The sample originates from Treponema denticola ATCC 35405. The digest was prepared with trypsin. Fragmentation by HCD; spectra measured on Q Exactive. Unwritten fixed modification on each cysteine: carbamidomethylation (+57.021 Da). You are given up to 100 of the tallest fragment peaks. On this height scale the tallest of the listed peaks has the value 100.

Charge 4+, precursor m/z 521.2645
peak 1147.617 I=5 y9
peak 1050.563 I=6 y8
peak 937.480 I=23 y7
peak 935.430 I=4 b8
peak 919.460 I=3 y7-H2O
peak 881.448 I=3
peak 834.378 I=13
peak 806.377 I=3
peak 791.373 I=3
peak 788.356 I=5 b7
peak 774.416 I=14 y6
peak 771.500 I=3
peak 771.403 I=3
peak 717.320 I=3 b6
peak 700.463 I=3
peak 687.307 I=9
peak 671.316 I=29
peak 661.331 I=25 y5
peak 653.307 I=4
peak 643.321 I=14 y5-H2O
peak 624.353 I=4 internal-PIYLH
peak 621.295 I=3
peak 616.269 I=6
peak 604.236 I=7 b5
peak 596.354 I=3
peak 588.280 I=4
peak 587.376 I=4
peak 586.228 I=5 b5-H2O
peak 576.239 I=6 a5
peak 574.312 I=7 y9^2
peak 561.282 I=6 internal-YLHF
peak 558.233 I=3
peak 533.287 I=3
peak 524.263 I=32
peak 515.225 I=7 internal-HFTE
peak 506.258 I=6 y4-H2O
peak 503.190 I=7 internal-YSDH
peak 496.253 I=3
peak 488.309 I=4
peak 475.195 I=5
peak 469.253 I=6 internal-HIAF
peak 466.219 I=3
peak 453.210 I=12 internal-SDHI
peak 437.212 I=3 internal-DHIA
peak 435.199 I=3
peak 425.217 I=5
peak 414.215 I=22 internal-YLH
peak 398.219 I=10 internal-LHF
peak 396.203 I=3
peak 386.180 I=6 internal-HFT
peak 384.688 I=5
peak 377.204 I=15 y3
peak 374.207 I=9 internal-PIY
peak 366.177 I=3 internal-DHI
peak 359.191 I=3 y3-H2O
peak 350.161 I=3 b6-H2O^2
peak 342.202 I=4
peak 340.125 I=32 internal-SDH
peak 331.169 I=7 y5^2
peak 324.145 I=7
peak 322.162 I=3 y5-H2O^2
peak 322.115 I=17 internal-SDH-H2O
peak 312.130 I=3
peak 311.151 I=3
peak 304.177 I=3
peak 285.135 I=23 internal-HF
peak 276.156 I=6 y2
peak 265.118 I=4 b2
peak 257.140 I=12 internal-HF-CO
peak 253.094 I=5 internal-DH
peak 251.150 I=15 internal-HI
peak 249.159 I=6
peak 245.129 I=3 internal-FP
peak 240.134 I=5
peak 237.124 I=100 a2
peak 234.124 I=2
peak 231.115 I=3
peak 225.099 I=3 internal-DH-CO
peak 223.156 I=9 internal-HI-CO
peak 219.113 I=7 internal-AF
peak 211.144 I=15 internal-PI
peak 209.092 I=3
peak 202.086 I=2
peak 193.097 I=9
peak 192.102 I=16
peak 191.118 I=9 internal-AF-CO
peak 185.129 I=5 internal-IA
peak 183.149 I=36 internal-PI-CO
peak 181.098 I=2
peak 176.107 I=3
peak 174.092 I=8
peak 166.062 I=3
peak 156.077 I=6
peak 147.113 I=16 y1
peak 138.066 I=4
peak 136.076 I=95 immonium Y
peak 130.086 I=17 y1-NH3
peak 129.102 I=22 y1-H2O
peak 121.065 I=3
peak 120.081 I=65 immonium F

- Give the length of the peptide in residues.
  Number of residues: 17.

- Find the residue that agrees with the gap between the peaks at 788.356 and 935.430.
  A gap of 147.074 fits phenylalanine (F), residue mass 147.068.

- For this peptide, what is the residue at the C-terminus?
  That is lysine (K).

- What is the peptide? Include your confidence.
  TYSDHIAFPIYLHFTEK
ID confidence: 0.99

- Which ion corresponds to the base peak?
  m/z 237.124: a2, the first 2 residues (TY), charge 1+, minus CO.

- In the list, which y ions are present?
  y1, y2, y3, y5, y6, y7, y8 and y9.

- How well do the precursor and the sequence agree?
  Calculation gives m/z 521.2637, hence an error of +1.5 ppm.

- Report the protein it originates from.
  Chaperone protein HtpG (htpG, P61188), residues 205 to 221.